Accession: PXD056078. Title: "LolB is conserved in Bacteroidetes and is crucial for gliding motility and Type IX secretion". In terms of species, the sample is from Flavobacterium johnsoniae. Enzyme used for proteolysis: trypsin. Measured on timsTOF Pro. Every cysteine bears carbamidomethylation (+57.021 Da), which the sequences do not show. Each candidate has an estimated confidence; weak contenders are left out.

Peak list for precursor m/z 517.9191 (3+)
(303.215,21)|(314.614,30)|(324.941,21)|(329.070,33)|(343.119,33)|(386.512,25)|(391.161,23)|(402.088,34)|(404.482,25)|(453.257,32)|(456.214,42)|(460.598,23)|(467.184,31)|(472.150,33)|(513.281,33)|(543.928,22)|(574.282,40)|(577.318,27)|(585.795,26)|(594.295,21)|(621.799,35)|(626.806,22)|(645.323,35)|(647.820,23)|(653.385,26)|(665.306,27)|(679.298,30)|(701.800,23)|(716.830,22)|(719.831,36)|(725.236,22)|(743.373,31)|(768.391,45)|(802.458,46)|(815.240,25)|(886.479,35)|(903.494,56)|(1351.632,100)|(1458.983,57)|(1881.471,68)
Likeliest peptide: LSGM(ox)DETNSNALKR 90%
PTMs: oxidation on M4
Cleavages seen: 6 of 13
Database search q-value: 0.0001
Protein match: L,D-transpeptidase catalytic domain (SAMN05444388_104386, A0A1M5N2Y1)
Location: 134-147
Taxon: Flavobacterium johnsoniae
Measured neutral mass: 1550.735 Da
Order taken from the database: G3-M4, D5-E6, N8-L12, K13-R14
Annotation: y2 303.215 | y7 802.458 | y8 903.494 | y10^2+ 574.282 | y12 1351.632 | y13^2+ 719.831 | y8-17 886.479